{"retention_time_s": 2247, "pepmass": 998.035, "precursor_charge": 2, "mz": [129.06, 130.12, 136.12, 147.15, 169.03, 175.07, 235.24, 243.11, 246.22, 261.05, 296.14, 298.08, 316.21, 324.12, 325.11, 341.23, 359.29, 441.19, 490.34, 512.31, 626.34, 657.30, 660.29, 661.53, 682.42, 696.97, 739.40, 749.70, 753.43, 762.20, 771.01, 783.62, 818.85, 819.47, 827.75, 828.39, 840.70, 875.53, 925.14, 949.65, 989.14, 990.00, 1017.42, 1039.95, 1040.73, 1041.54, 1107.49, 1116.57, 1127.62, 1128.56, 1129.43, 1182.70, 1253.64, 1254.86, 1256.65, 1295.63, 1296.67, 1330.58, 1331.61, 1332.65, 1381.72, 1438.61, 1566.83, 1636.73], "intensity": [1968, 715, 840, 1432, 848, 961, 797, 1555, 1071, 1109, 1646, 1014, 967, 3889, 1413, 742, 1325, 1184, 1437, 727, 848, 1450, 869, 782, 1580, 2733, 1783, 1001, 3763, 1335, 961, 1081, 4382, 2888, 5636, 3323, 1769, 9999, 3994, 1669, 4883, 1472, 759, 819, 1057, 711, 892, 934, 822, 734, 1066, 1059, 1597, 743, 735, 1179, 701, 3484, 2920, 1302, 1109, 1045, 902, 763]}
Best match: VSELGQGAHVEREIMLVK
Match confidence: very high
Chemical formula: C86H147N25O27S | Calculated monoisotopic mass: 1994.0619 Da | Bonds covered: 12 of 17
Fragment matches: 129.06: y1-H2O; 147.15: y1; 169.03: b2-H2O; 246.22: y2; 298.08: b3-H2O; 316.21: b3; 341.23: y3-H2O; 359.29: y3; 490.34: y4; 682.42: y12-H2O^2; 696.97: b13^2; 753.43: b14^2; 818.85: b15^2; 840.70: y15^2; 875.53: b16^2; 925.14: b17^2; 989.14: precursor-H2O^2; 1017.42: y8; 1107.49: b11; 1116.57: y9; 1253.64: y10; 1381.72: y12; 1566.83: y14; 1636.73: b15

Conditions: The protease used was trypsin. The fragmentation method was HCD, and the measurements were made on Orbitrap Fusion. Fragment masses are of low resolution, good to about 0.5 m/z.